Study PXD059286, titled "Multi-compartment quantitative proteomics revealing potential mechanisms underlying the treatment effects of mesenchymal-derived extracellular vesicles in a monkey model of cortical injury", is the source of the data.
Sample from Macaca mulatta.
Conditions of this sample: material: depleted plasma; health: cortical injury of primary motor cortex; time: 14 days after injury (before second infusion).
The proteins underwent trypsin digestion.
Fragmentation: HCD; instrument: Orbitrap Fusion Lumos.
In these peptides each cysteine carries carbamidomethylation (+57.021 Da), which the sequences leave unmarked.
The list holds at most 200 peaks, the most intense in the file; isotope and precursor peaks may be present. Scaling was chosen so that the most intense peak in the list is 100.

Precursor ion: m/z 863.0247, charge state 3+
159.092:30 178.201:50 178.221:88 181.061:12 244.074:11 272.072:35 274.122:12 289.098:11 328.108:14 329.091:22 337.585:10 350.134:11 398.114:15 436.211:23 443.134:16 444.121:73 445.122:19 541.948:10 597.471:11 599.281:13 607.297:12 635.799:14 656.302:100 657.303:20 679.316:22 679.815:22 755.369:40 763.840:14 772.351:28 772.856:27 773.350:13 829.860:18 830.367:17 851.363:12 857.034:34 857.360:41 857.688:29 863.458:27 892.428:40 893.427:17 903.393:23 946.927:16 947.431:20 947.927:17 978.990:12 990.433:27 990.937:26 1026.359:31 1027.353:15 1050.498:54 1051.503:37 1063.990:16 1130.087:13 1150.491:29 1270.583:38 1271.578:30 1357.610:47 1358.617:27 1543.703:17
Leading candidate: QCGDFSSFDWSGYGTHVGYSSSR, 99%
Mods: only the fixed ones
Calculated mass: 2586.0506 Da
Explained intensity: 71%
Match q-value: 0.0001
Protein: Fibrinogen C-terminal domain-containing protein (EGK_01516, G7ME81)
Protein's organism: Macaca mulatta
Neutral mass: 2586.052 Da
Peaks accounted for: 159.092 -> immonium W | 272.072 -> b2-NH3 | 289.098 -> b2 | 328.108 -> b3-H2O | 329.091 -> b3-NH3 | 350.134 -> internal DFS | 436.211 -> y4 | 443.134 -> b4-H2O | 444.121 -> b4-NH3 | 445.122 -> b4-NH3 M+1 | 599.281 -> y5 | 635.799 -> y12^2+ | 656.302 -> y6 | 657.303 -> y6 M+1 | 679.316 -> y13^2+ | 679.815 -> y13^2+ M+1 | 755.369 -> y7 | 763.840 -> y14-NH3^2+ | 772.351 -> y14^2+ | 772.856 -> y14^2+ M+1 | 829.860 -> y15^2+ | 830.367 -> y15^2+ M+1 | 857.034 -> p-H2O^3+ | 892.428 -> y8 | 893.427 -> y8 M+1 | 903.393 -> y16^2+ | 946.927 -> y17^2+ | 947.431 -> y17^2+ M+1 | 947.927 -> y17^2+ M+2 | 990.433 -> y18^2+ | 990.937 -> y18^2+ M+1 | 1026.359 -> b9-H2O | 1050.498 -> y10 | 1051.503 -> y10 M+1 | 1270.583 -> y12 | 1271.578 -> y12 M+1 | 1357.610 -> y13 | 1358.617 -> y13 M+1 | 1543.703 -> y14